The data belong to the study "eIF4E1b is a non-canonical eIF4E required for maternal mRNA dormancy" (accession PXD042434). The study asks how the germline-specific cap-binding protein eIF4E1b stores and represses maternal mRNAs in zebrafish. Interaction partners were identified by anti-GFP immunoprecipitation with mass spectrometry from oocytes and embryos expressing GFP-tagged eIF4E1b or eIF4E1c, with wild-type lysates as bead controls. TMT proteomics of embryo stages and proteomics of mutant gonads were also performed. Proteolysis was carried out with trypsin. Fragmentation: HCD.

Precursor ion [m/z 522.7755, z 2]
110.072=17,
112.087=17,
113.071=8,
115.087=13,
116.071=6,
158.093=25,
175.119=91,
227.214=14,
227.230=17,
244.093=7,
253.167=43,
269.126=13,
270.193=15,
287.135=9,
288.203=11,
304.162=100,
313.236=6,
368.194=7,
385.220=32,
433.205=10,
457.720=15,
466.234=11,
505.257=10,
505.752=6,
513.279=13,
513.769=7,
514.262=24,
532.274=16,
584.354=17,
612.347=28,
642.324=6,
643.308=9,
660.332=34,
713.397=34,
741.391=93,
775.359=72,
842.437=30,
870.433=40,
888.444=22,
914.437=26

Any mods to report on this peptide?
None.

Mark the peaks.
y1: 175.119
y2: 304.162
y3: 433.205
y4: 532.274
y5: 660.332
y6: 775.359
y7^2: 466.234
b2: 270.193
b3: 385.220
b4: 513.279
b5: 612.347
b6: 741.391
b7: 870.433
y1-NH3: 158.093
y2-NH3: 287.135
y5-H2O: 642.324
y5-NH3: 643.308
y7-NH3: 914.437
y7-NH3^2: 457.720
b2-NH3: 253.167
b3-NH3: 368.194
a5: 584.354
a6: 713.397
a7: 842.437
parent-H2O^2: 513.769
parent-NH3^2: 514.262
int(DQ): 244.093
R-NH3 immonium: 112.087

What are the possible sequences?
1. LRDQVEER, probability 0.99

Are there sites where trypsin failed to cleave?
Yes, 1: after R2.

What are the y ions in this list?
y1, y2, y3, y4, y5, y6 and y7.

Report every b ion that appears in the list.
b2, b3, b4, b5, b6 and b7.